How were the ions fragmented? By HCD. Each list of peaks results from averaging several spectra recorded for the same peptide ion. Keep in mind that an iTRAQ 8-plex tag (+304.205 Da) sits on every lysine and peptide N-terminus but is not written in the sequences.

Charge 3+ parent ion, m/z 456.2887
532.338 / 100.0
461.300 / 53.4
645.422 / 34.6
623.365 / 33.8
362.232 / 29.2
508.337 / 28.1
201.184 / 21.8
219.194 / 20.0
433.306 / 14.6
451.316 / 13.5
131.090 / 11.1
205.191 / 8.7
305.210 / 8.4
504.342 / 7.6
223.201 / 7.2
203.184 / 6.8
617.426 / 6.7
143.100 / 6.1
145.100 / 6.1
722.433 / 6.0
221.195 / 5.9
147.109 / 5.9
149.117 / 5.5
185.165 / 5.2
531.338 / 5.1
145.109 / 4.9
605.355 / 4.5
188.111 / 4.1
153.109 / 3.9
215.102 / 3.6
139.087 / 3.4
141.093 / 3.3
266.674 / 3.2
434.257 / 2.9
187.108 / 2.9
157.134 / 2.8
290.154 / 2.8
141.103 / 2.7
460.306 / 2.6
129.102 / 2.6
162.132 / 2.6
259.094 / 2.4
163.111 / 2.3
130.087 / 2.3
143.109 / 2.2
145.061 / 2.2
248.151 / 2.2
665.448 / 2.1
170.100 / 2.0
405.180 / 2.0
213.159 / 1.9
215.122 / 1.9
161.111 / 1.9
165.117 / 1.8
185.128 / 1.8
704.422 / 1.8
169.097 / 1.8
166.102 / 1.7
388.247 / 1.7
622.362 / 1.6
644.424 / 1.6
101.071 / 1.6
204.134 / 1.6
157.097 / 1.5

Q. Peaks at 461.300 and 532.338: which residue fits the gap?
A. The gap is 71.038, which matches alanine (A), residue mass 71.037.

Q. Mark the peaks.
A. y1+ +K 451.316, y2+ +G 508.337, y3+ +D 623.365, y4+ +V 722.433, b1+ +G 362.232, b2+ +V 461.300, b3+ +A 532.338, b4+ +L 645.422, y3-H2O+ 605.355, y4-H2O+ 704.422, a2+ 433.306, a3+ 504.342, a4+ 617.426, internal-AL-CO 157.134, internal-AL 185.128, internal-LV-CO 185.165, internal-VD-CO 187.108, internal-LV 213.159, internal-VD 215.102, intact tag 305.210

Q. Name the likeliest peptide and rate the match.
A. GVALVDGK [secure]

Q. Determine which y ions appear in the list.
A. y1, y2, y3 and y4.

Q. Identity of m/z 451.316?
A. m/z 451.316 is due to y1+, that is, the last residue (K), charge 1+.

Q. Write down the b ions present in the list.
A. b1, b2, b3 and b4.